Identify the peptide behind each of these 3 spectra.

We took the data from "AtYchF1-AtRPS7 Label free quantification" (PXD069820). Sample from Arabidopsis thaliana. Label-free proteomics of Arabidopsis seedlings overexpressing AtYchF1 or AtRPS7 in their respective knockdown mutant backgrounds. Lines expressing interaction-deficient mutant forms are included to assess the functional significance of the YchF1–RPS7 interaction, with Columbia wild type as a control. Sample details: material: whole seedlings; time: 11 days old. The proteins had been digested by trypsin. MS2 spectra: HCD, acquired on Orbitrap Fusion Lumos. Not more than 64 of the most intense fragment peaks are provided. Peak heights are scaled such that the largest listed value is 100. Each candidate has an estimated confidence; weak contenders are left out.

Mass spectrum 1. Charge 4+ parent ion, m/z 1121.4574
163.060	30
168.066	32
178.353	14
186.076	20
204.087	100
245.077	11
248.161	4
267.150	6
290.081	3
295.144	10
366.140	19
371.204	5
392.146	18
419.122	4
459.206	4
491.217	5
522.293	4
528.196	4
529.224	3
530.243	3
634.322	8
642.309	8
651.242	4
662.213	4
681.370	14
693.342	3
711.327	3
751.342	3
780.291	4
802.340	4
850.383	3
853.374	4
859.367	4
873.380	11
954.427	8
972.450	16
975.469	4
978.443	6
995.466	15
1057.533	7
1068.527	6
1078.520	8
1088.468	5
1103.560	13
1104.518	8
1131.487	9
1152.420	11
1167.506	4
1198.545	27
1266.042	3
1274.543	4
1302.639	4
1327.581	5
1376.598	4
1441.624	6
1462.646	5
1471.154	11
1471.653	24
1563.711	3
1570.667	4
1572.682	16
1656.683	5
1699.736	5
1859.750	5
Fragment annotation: y3 +HSK at 371.20 | y6 +PNV at 681.37 | y10 at 1068.53 | y12 +AY at 1302.64 | y21^2+ at 1131.49 | y24^2+ +TNA at 1274.54 | b2 +FF at 295.14 | y24-NH3^2+ at 1266.04 | a2 at 267.15 | ox HexNAc-2H2O at 168.07 | ox HexNAc-H2O at 186.08 | ox HexNAc at 204.09 | ox HexHexNAc at 366.14 | ox Hex2HexNAc at 528.20 | Y0^2+ at 1471.15 | Y1^2+ at 1572.68 | Y0^2+ isotope at 1471.65
Putative peptide: FFVTN(HexNAc2Hex7)ASC(cam)C(cam)GVGSHDAYGC(cam)GLPNVHSK with an M+1 precursor - good, 90%
Modified residues: an N-glycan of composition HexNAc2Hex7 on N5, carbamidomethylation on C8, carbamidomethylation on C9 and carbamidomethylation on C19; Elemental formula: C183H281N39O85S3; Bonds covered: 7 of 26; Observed mass: 4481.800 Da (M+1 peak); Order not shown by the fragments: T4-A6, S7-D15, A16-Y17, G18-L21, P22-V24, H25-K27

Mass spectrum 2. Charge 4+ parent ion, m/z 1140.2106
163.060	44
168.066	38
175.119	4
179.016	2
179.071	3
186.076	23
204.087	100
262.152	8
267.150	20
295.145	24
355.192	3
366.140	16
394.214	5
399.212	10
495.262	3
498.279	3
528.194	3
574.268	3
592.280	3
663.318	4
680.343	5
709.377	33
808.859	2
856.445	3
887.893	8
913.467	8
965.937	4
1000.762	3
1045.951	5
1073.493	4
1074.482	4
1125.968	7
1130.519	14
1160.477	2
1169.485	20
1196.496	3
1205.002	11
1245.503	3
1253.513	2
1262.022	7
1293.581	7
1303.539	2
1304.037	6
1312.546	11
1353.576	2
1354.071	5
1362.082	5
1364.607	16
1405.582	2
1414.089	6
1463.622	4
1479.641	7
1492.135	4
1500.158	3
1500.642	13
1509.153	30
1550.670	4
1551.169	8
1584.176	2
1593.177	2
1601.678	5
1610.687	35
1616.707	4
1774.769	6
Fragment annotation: y1 +R at 175.12 | y2 +S at 262.15 | y3 +H at 399.21 | y4 +V at 498.28 | y6 +PN at 709.38 | y6^2+ at 355.19 | y7 +F at 856.45 | y8 +G at 913.47 | y9 +C(cam) at 1073.49 | y10 +G at 1130.52 | y11 +Y at 1293.58 | y13 +DA at 1479.64 | y14 +H at 1616.71 | y14^2+ at 808.86 | y16 +GT at 1774.77 | y16^2+ at 887.89 | y18^2+ +GV at 965.94 | y19^2+ +C(cam) at 1045.95 | y20^2+ +C(cam) at 1125.97 | y21^2+ +S at 1169.49 | y22^2+ +A at 1205.00 | y23^2+ +N at 1262.02 | y24^2+ +T at 1312.55 | y25^2+ +V at 1362.08 | b2 +FF at 295.15 | b3 +V at 394.21 | b4 +T at 495.26 | b6 +NA at 680.34 | y21-H2O^2+ at 1160.48 | y22-NH3^2+ at 1196.50 | y23-NH3^2+ at 1253.51 | y24-H2O^2+ at 1303.54 | y24-NH3^2+ at 1304.04 | y25-NH3^2+ at 1353.58 | b5-NH3 at 592.28 | b6-NH3 at 663.32 | a2 at 267.15 | ox HexNAc-2H2O at 168.07 | ox HexNAc-H2O at 186.08 | ox HexNAc at 204.09 | ox HexHexNAc at 366.14 | ox Hex2HexNAc at 528.19 | Y0^2+ at 1509.15 | Y1^2+ at 1610.69 | y25-NH3^2+ isotope at 1354.07
Putative peptide: FFVTN(HexNAc2Hex7)ASC(cam)C(cam)GVGTHDAYGC(cam)GFPNVHSR - good, 90%
Modified residues: an N-glycan of composition HexNAc2Hex7 on N5, carbamidomethylation on C8, carbamidomethylation on C9 and carbamidomethylation on C19; Elemental formula: C187H281N41O85S3; Bonds covered: 21 of 26; Observed mass: 4556.813 Da; Order not shown by the fragments: G10-V11, G12-T13, D15-A16, P22-N23

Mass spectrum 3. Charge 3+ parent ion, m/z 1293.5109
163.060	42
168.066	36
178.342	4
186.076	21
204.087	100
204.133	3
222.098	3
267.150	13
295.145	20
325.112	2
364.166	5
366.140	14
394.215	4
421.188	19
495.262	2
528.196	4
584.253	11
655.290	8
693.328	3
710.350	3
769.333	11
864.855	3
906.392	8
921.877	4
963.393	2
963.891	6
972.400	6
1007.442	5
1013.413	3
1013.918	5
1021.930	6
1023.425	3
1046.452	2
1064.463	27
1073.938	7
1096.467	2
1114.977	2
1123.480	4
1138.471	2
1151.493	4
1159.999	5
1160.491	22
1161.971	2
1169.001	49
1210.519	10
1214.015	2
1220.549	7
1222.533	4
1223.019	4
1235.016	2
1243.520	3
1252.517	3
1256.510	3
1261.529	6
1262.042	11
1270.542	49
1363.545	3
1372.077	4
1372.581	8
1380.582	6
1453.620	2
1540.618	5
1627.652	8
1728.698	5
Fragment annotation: y2 +GK at 204.13 | y3 +C(cam) at 364.17 | y4 +G at 421.19 | y5 +Y at 584.25 | y6 +A at 655.29 | y7 +N at 769.33 | y8 +H at 906.39 | y9 +T at 1007.44 | y10 +G at 1064.46 | y12 +GV at 1220.55 | y13 +C(cam) at 1380.58 | y14 +C(cam) at 1540.62 | y15 +S at 1627.65 | y16 +T at 1728.70 | y16^2+ at 864.86 | y17^2+ +N at 921.88 | y18^2+ +T at 972.40 | y19^2+ +V at 1021.93 | b2 +FF at 295.15 | b3 +V at 394.22 | b4 +T at 495.26 | b6 +NT at 710.35 | y10-H2O at 1046.45 | y13-NH3 at 1363.55 | y18-H2O^2+ at 963.39 | y18-NH3^2+ at 963.89 | y19-NH3^2+ at 1013.41 | b6-NH3 at 693.33 | b11-NH3 at 1256.51 | a2 at 267.15 | ox HexNAc-2H2O at 168.07 | ox HexNAc-H2O at 186.08 | ox HexNAc at 204.09 | ox HexHexNAc at 366.14 | ox Hex2HexNAc at 528.20 | Y0^2+ at 1169.00 | Y1^2+ at 1270.54 | Y2^2+ at 1372.08 | y19-NH3^2+ isotope at 1013.92 | Y2^2+ isotope at 1372.58
Putative peptide: FFVTN(HexNAc2Hex7)TSC(cam)C(cam)GVGTHNAYGC(cam)GK with an M+1 precursor - good, 90%
Modified residues: an N-glycan of composition HexNAc2Hex7 on N5, carbamidomethylation on C8, carbamidomethylation on C9 and carbamidomethylation on C19; Elemental formula: C156H241N31O77S3; Bonds covered: 17 of 20; Observed mass: 3877.511 Da (M+1 peak); Order not shown by the fragments: G10-V11, G20-K21